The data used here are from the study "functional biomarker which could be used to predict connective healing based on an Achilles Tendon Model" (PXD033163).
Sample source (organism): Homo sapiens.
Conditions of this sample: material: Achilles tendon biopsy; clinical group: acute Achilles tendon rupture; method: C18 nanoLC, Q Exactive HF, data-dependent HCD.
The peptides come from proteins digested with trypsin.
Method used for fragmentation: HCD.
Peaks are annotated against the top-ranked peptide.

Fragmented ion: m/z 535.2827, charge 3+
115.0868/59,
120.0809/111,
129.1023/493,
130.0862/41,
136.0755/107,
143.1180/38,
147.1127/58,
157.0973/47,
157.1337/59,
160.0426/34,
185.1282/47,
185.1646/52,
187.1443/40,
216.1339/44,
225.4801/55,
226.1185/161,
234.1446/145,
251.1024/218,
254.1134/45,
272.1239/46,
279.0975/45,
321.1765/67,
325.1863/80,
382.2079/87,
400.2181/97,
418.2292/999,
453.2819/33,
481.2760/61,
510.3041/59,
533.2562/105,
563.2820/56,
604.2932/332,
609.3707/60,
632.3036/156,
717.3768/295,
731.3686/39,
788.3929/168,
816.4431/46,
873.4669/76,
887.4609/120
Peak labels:
129.1023 y1-H2O
130.0862 y1-NH3
136.0755 immonium Y
147.1127 y1
157.0973 internal VG
157.1337 internal IA-CO
185.1282 internal IA
216.1339 y2-H2O
226.1185 internal PQ
234.1446 y2
251.1024 a2
254.1134 internal PSS-H2O
272.1239 internal PSS
279.0975 b2
321.1765 y3
325.1863 internal PQV
382.2079 internal PQVG
400.2181 y4-H2O
418.2292 y4
453.2819 internal KPQV
481.2760 internal PQVGV
533.2562 y5
604.2932 y6
632.3036 b5
717.3768 y7
731.3686 b6
788.3929 b7
816.4431 y8
873.4669 y9
887.4609 b8
Suggested sequence: DYKPQVGVIADPSSK
Assignment confidence: 0.99
Elemental formula: C71H114N18O24; Theoretical neutral mass: 1602.8253 Da; Precursor mass error: +0.6 ppm; Share of listed intensity explained: 88%; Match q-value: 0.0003